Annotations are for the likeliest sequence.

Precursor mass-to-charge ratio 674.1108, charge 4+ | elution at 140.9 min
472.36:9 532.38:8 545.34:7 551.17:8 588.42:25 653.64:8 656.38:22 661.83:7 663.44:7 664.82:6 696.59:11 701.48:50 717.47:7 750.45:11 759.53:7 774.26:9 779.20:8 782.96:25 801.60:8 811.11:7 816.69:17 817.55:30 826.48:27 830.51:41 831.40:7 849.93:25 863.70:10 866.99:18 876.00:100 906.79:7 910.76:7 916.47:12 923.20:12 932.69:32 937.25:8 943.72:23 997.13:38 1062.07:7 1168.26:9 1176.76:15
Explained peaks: 588.42 [y5], 701.48 [y6 +L], 830.51 [y7 +E], 943.72 [y8 +L], 472.36 [y8^2], 759.53 [y13^2], 916.47 [y16^2 +EAI], 750.45 [b6], 532.38 [b9^2 +IEA], 1176.76 [b10 +I], 717.47 [b12^2 +KE], 782.96 [b13^2 +M], 826.48 [b14^2 +S], 876.00 [b15^2 +V], 932.69 [b16^2 +L], 997.13 [b17^2 +E], 1168.26 [b20^2 +LND], 779.20 [b20^3], 866.99 [b15-18^2], 849.93 [b22^3 or y22-18^3], 831.40 [y7 isotope]
Top candidate: [+57.0215]-ANHEQIIEAIKEMSVLELNDLVK - 0.30 / ANH[+57.0215]EQIIEAIKEMSVLELNDLVK - 0.25
Same sequence; the site is what is uncertain.

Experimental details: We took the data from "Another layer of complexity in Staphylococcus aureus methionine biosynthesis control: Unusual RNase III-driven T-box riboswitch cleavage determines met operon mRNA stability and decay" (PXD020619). Origin (species): Staphylococcus aureus subsp. aureus str. Newman. The enzyme used for digestion was trypsin. The data were collected using CID fragmentation. Low-resolution MS/MS; allow 0.5 m/z on fragment masses.